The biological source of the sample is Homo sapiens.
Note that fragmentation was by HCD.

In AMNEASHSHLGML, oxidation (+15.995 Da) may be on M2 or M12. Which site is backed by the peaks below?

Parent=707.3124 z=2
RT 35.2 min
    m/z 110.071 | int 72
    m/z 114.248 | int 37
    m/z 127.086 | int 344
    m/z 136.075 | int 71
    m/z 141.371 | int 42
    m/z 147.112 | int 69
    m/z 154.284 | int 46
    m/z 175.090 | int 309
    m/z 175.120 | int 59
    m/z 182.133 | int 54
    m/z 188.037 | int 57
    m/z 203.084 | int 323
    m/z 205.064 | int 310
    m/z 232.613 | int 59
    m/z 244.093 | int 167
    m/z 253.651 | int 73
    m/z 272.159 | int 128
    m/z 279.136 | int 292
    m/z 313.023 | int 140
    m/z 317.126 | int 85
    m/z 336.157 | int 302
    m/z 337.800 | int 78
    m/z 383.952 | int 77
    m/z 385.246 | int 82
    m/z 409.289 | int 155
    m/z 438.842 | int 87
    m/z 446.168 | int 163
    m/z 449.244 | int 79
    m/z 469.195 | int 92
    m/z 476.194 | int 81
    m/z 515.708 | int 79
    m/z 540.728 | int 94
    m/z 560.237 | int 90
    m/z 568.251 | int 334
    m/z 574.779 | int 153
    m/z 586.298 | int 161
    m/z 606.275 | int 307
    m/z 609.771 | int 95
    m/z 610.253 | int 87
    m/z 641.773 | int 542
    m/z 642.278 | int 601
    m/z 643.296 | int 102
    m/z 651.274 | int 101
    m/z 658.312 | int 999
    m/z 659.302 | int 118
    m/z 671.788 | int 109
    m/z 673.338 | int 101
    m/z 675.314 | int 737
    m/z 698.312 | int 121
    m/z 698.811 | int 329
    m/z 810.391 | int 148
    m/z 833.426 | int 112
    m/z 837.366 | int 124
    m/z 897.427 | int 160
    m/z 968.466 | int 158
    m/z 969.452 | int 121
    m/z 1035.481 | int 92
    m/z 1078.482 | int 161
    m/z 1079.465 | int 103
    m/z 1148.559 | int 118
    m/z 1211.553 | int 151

site: M12 | peptide: AMNEASHSHLGM(+15.99)L. The ions b2 at 203.084, b11^2+ at 568.251 and y11^2+ at 606.275 fit M12 and not M2.

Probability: 0.99
Fragment assignments: 110.071 (imm. H); 175.090 (a2); 203.084 (b2); 205.064 (internal GM(+15.99)); 244.093 (internal NE); 272.159 (y3-CH4SO); 279.136 (y2); 317.126 (b3); 336.157 (y3); 385.246 (y4-CH4SO); 446.168 (b4); 449.244 (y4); 568.251 (b11^2+); 586.298 (y5); 606.275 (y11^2+); 641.773 (b12^2+); 642.278 (b12^2+ 13C); 671.788 (y12^2+); 673.338 (y6); 675.314 (parent-CH4SO^2+); 698.312 (parent-H2O^2+); 698.811 (parent-NH3^2+); 810.391 (y7); 833.426 (y8-CH4SO); 897.427 (y8); 968.466 (y9); 1078.482 (b10); 1211.553 (y11)